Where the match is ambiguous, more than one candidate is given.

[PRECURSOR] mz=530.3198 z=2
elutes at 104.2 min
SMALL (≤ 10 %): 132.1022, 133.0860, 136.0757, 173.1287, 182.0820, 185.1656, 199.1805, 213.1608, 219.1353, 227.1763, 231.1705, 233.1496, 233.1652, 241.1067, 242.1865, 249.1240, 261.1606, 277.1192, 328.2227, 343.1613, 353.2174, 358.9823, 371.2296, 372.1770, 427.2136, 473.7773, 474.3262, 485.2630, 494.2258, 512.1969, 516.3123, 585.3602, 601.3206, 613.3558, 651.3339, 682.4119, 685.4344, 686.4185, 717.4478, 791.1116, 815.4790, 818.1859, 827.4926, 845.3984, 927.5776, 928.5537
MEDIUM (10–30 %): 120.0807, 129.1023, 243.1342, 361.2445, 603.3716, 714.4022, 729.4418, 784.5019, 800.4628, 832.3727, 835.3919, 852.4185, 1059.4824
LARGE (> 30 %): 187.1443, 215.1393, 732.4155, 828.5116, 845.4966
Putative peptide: TLIEELKTL [high, 99%]
Modified residues: none
Molecular formula: C48H86N10O16
Monoisotopic mass: 1058.6223 Da
Mass error: +2.6 ppm
Share of listed intensity explained: 51%
Backbone bonds with an ion: 7 of 8
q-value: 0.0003
Protein match: Cyclic AMP-dependent transcription factor ATF-1 (ATF1, P18846)
Residues: 254-262
Organism: Homo sapiens
Neutral mass: 1058.625 Da
Annotated peaks: 132.1022: y(1); 233.1496: y(2); 361.2445: y(3); 474.3262: y(4); 603.3716: y(5); 732.4155: y(6); 845.4966: y(7); 215.1393: b(2); 328.2227: b(3); 827.4926: b(7); 585.3602: y(5)-H2O; 714.4022: y(6)-H2O; 187.1443: a(2); 199.1805: internal-LI-CO; 227.1763: internal-LI; 242.1865: internal-LK; 243.1342: internal-IE; 353.2174: internal-ELK-H2O; 371.2296: internal-ELK; 372.1770: internal-IEE; 485.2630: internal-LIEE

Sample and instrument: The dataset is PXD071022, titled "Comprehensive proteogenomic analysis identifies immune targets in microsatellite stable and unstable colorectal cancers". The sample analysed here came from Homo sapiens. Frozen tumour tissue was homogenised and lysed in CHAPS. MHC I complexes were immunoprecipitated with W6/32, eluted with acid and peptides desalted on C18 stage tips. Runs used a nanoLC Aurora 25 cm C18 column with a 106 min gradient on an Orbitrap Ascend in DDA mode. Recorded for this sample: material: primary tumor tissue (large intestine); clinical group: mucinous adenocarcinoma; extract: HLA class I peptides (W6/32 immunoprecipitation). Was there a digestion step? No, the peptides were measured without protease treatment. Spectrometer: Orbitrap Ascend.